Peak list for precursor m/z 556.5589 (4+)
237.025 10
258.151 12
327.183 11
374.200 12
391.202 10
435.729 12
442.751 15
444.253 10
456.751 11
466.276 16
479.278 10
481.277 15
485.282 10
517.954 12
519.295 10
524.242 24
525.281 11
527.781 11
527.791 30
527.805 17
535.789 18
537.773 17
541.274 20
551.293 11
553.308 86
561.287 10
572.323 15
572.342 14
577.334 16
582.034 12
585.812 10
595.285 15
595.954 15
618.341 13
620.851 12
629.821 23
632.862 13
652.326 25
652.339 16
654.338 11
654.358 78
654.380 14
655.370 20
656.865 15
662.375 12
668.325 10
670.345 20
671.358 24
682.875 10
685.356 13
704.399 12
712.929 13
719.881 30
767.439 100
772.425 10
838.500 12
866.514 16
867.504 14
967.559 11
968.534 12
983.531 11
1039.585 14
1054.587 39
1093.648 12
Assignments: 466.276 = y3; 553.308 = y4; 654.358 = y5; 767.439 = y6; 866.514 = y7; 967.559 = y8; 1054.587 = y9; 527.805 = y9++; 577.334 = y10++; 620.851 = y11++; 524.242 = b5; 652.339 = b6; 456.751 = b8++; 983.531 = b9; 535.789 = b10++; 519.295 = y9-NH3++; 704.399 = y13-NH3++; 391.202 = b4-H2O; 670.345 = b13-H2O++; 719.881 = b14-H2O++
Leading candidate: HASLDKFLASVSTVLTSKYR 50% or HASLDKFIASVSTVLTSKYR 50%

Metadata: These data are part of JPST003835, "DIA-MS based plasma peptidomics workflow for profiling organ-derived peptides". The biological source of the sample is Mus musculus. Measurement was carried out with no protease digestion. What were the spectra measured on? timsTOF HT.